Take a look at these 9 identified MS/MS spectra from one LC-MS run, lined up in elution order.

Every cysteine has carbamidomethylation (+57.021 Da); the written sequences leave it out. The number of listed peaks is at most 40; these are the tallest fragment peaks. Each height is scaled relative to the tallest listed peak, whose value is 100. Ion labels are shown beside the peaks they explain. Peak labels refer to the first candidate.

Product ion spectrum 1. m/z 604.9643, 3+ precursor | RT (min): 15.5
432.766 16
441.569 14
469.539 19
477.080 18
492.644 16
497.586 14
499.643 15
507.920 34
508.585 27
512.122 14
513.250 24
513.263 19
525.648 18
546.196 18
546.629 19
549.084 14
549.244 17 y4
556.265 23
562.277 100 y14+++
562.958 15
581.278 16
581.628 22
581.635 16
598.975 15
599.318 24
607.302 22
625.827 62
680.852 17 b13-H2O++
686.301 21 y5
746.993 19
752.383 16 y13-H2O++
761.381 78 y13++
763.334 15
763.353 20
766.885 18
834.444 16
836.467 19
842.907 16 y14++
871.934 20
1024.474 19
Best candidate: AGYGSQPKPIQHNQCK (90%)
Modifications: only the fixed ones | Calculated mass: 1811.8737 Da | Neutral mass: 1811.871 Da

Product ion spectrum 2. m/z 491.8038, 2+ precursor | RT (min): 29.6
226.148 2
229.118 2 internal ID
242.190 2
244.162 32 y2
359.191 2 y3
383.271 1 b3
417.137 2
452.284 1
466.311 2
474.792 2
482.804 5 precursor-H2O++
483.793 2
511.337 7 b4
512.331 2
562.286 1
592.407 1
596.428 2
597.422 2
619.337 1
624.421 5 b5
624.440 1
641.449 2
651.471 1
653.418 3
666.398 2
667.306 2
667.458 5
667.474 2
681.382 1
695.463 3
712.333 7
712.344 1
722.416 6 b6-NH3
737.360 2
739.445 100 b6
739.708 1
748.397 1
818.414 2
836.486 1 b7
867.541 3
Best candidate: RLLQIDPK (98%)
Modifications: none | Calculated mass: 981.5971 Da | Neutral mass: 981.593 Da

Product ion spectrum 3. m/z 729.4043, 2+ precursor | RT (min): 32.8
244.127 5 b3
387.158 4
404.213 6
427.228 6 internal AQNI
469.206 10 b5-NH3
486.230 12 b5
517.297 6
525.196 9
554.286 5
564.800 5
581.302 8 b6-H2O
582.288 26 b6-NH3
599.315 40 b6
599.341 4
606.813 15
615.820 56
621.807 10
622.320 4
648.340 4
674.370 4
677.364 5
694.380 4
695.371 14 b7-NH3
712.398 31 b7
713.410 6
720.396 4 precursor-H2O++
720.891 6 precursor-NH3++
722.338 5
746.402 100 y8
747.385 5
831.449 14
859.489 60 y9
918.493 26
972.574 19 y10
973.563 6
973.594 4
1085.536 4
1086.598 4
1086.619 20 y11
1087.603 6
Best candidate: TAAQNIIPTTTGAAK (90%)
Modifications: none | Calculated mass: 1456.7886 Da | Neutral mass: 1456.794 Da

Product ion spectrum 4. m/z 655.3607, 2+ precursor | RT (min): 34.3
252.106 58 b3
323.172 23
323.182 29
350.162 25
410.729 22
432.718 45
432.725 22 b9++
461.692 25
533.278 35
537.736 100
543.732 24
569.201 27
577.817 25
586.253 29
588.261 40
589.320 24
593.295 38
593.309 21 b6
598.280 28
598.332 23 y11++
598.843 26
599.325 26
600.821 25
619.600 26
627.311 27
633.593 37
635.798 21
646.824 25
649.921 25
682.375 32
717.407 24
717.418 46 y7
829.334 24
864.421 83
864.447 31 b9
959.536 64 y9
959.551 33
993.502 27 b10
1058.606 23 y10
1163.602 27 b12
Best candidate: GGHVELGTLEAVK (99%)
Modifications: none | Calculated mass: 1308.7038 Da | Neutral mass: 1308.707 Da

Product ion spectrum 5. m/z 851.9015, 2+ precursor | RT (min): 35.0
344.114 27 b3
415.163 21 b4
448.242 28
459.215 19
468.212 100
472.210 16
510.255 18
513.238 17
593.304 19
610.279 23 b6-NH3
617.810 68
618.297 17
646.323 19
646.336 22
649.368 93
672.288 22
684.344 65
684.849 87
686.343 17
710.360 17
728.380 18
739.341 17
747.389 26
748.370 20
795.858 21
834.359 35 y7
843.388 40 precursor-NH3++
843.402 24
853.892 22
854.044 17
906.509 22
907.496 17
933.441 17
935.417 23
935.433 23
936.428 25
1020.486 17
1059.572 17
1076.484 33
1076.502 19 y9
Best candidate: NDNALVELSYEHNGK (90%)
Modifications: none | Calculated mass: 1701.7958 Da | Neutral mass: 1701.788 Da

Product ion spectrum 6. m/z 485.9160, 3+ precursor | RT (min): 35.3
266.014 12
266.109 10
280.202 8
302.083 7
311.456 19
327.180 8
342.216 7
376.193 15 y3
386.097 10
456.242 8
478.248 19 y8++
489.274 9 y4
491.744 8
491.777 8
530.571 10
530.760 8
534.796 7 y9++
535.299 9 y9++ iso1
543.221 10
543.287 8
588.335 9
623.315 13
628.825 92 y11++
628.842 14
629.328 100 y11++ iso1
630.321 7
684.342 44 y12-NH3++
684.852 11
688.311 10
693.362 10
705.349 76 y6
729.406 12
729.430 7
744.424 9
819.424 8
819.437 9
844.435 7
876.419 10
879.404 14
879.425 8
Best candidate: AQGMIHISELSNR (99%)
Modifications: none | Calculated mass: 1454.7300 Da | Neutral mass: 1454.726 Da

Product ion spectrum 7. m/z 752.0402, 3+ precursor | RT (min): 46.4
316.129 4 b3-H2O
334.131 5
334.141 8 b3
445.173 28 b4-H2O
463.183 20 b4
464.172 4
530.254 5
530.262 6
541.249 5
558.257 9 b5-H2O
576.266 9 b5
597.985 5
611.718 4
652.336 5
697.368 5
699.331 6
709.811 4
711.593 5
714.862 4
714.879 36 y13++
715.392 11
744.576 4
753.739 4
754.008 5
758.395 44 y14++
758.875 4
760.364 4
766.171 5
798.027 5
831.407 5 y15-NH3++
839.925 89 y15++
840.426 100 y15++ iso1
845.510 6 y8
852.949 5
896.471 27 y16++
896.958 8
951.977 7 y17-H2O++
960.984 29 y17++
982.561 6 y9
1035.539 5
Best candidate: EGFEIYSPEGYHSQTVVAIK (90%)
Modifications: none | Calculated mass: 2253.0954 Da | Neutral mass: 2253.099 Da

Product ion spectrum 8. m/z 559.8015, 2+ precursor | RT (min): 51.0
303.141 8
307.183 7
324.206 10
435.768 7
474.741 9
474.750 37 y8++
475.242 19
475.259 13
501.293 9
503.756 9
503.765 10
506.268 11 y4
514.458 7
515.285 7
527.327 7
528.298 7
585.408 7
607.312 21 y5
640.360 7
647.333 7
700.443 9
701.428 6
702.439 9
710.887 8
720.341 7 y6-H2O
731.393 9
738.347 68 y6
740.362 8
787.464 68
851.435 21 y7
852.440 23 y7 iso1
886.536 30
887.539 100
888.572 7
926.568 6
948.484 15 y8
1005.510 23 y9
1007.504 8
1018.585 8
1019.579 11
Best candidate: LGPLMTMLDK (99%)
Modifications: none | Calculated mass: 1117.5875 Da | Neutral mass: 1117.588 Da

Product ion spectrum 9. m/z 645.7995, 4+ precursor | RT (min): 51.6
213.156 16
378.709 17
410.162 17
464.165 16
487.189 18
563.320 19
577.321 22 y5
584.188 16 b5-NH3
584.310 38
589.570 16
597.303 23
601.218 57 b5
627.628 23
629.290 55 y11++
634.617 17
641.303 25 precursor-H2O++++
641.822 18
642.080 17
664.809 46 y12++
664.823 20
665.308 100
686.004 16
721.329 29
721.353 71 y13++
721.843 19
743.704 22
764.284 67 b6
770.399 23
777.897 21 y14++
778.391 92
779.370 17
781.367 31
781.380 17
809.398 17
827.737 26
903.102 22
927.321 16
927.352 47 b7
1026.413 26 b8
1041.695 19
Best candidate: NQDQDYYVILAMDGETFGHHVK (90%)
Modifications: none | Calculated mass: 2579.1751 Da | Neutral mass: 2579.169 Da

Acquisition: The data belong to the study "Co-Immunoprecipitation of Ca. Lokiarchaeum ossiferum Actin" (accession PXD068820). The specimen is from Candidatus Lokiarchaeum ossiferum. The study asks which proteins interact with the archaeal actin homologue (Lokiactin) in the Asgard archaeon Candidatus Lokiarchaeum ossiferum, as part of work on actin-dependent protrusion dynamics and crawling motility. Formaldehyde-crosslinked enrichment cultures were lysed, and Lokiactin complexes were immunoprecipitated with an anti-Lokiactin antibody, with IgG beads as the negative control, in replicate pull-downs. Conditions of this sample: material: formaldehyde-crosslinked cell lysate; treatment: anti-Lokiactin antibody pull-down; extract: immunoprecipitation, on-bead digest. Digestion: trypsin. Spectra were acquired on timsTOF HT.